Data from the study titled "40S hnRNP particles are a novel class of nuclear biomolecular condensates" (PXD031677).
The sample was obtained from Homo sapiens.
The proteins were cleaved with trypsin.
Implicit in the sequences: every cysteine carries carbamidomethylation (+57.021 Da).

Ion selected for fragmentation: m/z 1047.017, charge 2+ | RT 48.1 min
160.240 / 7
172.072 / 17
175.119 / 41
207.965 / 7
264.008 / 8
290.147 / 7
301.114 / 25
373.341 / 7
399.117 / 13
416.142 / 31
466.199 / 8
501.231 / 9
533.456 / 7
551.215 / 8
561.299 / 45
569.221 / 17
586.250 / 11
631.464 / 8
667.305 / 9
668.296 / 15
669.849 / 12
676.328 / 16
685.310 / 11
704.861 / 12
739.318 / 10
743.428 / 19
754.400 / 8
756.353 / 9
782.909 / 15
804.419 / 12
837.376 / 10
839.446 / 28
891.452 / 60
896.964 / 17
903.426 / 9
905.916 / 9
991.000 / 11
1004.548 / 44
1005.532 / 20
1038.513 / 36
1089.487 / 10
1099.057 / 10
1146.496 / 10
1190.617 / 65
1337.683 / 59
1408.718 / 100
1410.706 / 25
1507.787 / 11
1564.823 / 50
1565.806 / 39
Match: NGEDLGVAFWISKDSLADR - almost certain, 99%
Explained intensity: 78%
Bonds covered: 15 of 18
Source protein: Heterogeneous nuclear ribonucleoprotein U-like protein 2 (HNRNPUL2, Q1KMD3)
Protein positions: 379-397
Neutral mass: 2092.019 Da
Peak annotations: 172.07 is b2; 175.12 is y1; 290.15 is y2; 301.11 is b3; 399.12 is b4-NH3; 416.14 is b4; 561.30 is y5; 569.22 is b6-NH3; 586.25 is b6; 667.31 is b7-H2O; 668.30 is b7-NH3; 676.33 is y6; 685.31 is b7; 704.86 is y12^2; 739.32 is b8-NH3; 754.40 is y13^2; 756.35 is b8; 782.91 is y14^2; 804.42 is y7; 839.45 is y15^2; 891.45 is y8; 896.96 is y16^2; 903.43 is b9; 1004.55 is y9; 1038.51 is parent-NH3^2; 1089.49 is b10; 1190.62 is y10; 1337.68 is y11; 1408.72 is y12; 1507.79 is y13; 1564.82 is y14